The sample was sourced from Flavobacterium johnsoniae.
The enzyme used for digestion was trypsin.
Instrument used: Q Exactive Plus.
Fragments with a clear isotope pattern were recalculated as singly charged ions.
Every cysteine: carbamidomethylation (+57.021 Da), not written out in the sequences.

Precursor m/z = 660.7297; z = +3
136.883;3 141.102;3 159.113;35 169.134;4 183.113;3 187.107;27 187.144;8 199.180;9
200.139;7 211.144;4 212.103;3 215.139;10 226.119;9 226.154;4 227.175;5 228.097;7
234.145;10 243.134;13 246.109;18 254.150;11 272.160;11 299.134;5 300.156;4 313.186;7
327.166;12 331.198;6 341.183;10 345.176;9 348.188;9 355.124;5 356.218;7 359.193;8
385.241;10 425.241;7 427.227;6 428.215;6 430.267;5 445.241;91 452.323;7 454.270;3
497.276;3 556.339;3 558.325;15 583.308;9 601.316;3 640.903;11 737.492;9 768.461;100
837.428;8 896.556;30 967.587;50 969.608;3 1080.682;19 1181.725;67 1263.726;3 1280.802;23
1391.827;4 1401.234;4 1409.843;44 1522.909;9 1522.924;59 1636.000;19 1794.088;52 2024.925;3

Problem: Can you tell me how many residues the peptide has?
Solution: Its length is 19 residues.

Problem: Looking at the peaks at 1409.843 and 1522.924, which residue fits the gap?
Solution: With a residue mass of 113.084, leucine or isoleucine (L/I) matches the gap of 113.081.

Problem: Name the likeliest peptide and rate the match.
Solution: {"VSGTILEVTLAKPILPNSK": "99%"}

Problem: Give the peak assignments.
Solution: 234.145 (y2 +SK); 348.188 (y3 +N); 445.241 (y4 +P); 558.325 (y5 +L); 768.461 (y7 +PI); 896.556 (y8 +K); 967.587 (y9 +A); 1080.682 (y10 +L); 1181.725 (y11 +T); 1280.802 (y12 +V); 640.903 (y12^2); 1409.843 (y13 +E); 1522.924 (y14 +L); 1636.000 (y15 +I); 1794.088 (y17 +GT); 187.107 (b2 +VS); 345.176 (b4 +GT); 427.227 (y4-H2O); 428.215 (y4-NH3); 1391.827 (y13-H2O); 226.119 (b3-H2O); 327.166 (b4-H2O); 159.113 (a2); 187.144 (internal TI-CO); 199.180 (internal IL-CO); 200.139 (internal AK); 211.144 (internal PI); 212.103 (internal PN); 215.139 (internal TI); 226.154 (internal KP); 227.175 (internal IL); 228.097 (internal SGT-H2O); 243.134 (internal LE); 246.109 (internal SGT); 254.150 (internal GTI-H2O); 272.160 (internal GTI); 299.134 (internal PNS); 356.218 (internal ILE); 359.193 (internal SGTI); 452.323 (internal KPIL)

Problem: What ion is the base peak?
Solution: The ion y7 accounts for m/z 768.461: the last 7 residues (PILPNSK), charge 1+.